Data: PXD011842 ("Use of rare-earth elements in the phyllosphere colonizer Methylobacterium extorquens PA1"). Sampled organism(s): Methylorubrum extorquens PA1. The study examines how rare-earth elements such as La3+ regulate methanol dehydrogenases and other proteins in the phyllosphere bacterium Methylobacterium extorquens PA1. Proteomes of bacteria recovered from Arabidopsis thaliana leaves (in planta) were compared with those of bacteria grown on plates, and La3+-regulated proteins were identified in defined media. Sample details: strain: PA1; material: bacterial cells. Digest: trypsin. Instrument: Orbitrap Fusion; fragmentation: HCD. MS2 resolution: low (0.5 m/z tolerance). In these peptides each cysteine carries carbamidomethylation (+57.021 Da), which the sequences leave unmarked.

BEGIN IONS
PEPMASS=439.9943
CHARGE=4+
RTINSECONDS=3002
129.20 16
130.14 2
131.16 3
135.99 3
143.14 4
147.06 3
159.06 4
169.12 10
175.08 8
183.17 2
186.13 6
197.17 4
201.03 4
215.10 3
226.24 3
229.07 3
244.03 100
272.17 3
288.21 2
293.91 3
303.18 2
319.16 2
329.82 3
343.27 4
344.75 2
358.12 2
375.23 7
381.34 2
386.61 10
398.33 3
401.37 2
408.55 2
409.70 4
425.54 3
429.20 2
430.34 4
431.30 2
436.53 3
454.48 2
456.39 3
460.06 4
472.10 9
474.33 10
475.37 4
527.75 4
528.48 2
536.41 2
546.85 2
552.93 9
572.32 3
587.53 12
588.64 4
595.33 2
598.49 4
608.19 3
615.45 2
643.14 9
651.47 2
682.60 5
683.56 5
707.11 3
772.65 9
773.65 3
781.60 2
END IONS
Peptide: TGADKAAAEAVGKLVAER
Estimated confidence: confident
Lower-ranked matches: none
PTMs: none
Molecular formula: C74H129N23O26
Monoisotopic mass: 1755.9479 Da
Mass error: +0.1 ppm
From protein: Large ribosomal subunit protein uL18 (rplR, A9W4S4)
Location: 67-84
Organism: Methylorubrum extorquens
Peak annotations:
* 131.16 = a2
* 159.06 = b2
* 175.08 = y1
* 375.23 = y3
* 386.61 = y7++
* 472.10 = y9++
* 474.33 = y4
* 475.37 = y4 iso1
* 552.93 = y17+++
* 587.53 = y5
* 588.64 = y5 iso1
* 615.45 = b7
* 643.14 = y13++
* 772.65 = y7
* 773.65 = y7 iso1